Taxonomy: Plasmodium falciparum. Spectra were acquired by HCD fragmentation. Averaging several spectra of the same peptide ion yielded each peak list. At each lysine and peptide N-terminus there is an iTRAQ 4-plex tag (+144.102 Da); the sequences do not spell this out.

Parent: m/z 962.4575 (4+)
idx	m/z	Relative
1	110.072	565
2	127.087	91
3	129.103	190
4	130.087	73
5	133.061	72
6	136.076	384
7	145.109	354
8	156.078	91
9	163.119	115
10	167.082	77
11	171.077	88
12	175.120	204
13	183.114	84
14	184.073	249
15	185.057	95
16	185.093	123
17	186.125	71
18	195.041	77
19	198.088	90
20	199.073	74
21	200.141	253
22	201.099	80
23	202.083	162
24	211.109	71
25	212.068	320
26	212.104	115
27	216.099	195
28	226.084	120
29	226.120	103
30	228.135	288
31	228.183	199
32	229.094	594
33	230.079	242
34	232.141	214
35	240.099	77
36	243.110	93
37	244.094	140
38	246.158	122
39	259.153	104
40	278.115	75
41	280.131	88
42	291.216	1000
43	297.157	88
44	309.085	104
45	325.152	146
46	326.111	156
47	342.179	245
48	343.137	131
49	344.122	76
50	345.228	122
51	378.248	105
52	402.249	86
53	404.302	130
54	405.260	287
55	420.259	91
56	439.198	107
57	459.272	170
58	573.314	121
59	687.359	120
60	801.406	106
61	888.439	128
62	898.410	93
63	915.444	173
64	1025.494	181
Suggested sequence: TVNNNNNLNNINNININNNAQNNDHNNNNTVGR
How sure: very likely
Elemental formula: C148[13C]3H244N59[15N]O59 | Theoretical neutral mass: 3845.8008 Da | Explained intensity: 28% | Cleavages seen: 11 of 32 | Order not fixed by the main ion series: L8-D24, N26-V31
Interpreted peaks:
175.120 y1
232.141 y2
888.439 y8
1025.494 y9
246.158 b1
345.228 b2
459.272 b3
573.314 b4
687.359 b5
801.406 b6
915.444 b7
342.179 internal NNL
343.137 internal NNN
344.122 internal NND
110.072 Imm-H
145.109 tag ion